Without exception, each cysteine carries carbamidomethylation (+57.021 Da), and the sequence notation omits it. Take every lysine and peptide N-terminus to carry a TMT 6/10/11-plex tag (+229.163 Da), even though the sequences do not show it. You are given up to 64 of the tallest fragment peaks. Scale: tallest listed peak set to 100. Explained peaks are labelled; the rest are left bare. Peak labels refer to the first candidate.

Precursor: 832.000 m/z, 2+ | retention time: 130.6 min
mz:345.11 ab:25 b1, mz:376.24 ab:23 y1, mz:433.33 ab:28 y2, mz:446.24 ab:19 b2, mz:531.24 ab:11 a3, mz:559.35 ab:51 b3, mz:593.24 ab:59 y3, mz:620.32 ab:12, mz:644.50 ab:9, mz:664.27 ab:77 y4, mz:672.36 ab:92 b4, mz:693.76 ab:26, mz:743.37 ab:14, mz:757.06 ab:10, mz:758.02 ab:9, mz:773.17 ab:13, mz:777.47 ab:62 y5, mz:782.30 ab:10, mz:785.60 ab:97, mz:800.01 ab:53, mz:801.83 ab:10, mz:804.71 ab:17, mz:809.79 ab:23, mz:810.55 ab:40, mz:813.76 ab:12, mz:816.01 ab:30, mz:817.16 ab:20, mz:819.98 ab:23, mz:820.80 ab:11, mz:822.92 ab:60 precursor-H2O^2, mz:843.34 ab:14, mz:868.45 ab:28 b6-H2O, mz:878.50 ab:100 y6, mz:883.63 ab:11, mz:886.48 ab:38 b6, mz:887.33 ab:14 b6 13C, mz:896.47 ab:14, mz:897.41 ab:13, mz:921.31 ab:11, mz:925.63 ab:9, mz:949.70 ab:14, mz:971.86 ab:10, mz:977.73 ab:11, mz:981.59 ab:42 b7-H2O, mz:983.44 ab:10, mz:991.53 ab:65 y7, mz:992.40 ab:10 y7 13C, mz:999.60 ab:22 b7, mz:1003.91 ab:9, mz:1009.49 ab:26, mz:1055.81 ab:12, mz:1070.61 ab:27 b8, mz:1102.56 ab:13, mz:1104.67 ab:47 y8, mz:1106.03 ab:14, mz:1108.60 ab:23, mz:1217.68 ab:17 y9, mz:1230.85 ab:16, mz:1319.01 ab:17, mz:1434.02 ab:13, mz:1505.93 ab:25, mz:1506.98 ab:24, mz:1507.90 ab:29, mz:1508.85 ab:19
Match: DTLLLTLACGK - weak; or DTLILTLACGK - very weak
Observed mass: 1661.985 Da

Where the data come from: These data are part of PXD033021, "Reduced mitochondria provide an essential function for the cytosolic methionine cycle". Organism(s): Paratrimastix pyriformis. Recorded for this sample: material: cells; tmt channels: differential centrifugation subcellular fractions (LOPIT). Proteolytic enzyme: trypsin. Fragmentation was carried out by CID, with Orbitrap Fusion as the instrument. Fragment m/z values are accurate only to about 0.5.